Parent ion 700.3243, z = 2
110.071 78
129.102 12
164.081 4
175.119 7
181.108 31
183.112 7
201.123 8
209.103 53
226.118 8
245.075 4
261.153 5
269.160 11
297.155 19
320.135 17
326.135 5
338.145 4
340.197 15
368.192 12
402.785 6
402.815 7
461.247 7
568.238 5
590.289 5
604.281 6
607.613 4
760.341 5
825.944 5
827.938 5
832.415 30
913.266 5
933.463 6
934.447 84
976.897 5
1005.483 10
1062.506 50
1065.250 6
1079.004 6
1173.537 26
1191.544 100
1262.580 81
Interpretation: HAETELEEAQSR [firm, 99%]
Elemental formula: C56H90N18O24; Mass error: -2.5 ppm; Bond coverage: 7 of 11; Measured neutral mass: 1398.634 Da
Fragment assignments:
imm H 110.071
y1+ 175.119
a2+ 181.108
b2+ 209.103
b3-H2O+ 320.135
b3+ 338.145
y4+ 461.247
b5+ 568.238
y5+ 590.289
y7+ 832.415
y9+ 1062.506
y10-H2O+ 1173.537
y10+ 1191.544
y11+ 1262.580

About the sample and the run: Taxonomy: Schistosoma mansoni. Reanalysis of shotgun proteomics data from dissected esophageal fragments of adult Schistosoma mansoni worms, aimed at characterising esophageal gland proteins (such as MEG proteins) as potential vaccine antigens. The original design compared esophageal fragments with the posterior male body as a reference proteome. Sample conditions: material: esophageal fragment of adult worm; time: adult, 45 days after mouse infection. Protein cleavage by trypsin. The spectra were recorded on Q Exactive HF.